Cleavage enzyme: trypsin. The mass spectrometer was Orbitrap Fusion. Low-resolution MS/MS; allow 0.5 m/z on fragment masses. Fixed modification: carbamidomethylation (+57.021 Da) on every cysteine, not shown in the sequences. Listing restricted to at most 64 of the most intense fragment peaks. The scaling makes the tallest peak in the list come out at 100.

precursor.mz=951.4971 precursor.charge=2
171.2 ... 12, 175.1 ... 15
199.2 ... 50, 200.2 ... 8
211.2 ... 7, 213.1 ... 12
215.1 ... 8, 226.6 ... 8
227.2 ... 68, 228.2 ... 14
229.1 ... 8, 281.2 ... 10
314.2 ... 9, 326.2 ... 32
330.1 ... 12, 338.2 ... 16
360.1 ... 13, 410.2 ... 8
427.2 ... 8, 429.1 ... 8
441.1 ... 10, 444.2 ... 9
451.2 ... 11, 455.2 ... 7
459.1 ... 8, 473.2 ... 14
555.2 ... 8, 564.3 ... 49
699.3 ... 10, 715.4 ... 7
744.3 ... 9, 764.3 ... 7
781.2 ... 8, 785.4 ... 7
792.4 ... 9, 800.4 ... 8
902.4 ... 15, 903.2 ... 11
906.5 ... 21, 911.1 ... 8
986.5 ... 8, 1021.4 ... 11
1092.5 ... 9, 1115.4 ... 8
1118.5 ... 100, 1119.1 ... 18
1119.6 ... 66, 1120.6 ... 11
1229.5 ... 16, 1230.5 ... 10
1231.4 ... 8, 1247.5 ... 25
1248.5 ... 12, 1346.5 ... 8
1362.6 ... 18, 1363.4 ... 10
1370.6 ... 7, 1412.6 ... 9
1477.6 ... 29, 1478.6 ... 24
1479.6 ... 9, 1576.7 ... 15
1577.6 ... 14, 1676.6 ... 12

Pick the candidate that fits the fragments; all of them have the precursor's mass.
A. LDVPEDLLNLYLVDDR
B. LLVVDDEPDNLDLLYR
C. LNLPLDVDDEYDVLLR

The answer is B.

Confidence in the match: 99%
Identified fragments: 175.1 (y1), 199.2 (a2), 227.2 (b2), 326.2 (b3), 338.2 (y2), 451.2 (y3), 564.3 (y4), 792.4 (y6), 906.5 (y7), 1021.4 (y8), 1092.5 (b10-H2O), 1118.5 (y9), 1229.5 (y10-H2O), 1247.5 (y10), 1248.5 (y10 13C), 1362.6 (y11), 1363.4 (y11 13C), 1477.6 (y12), 1478.6 (y12 13C), 1576.7 (y13), 1577.6 (y13 13C)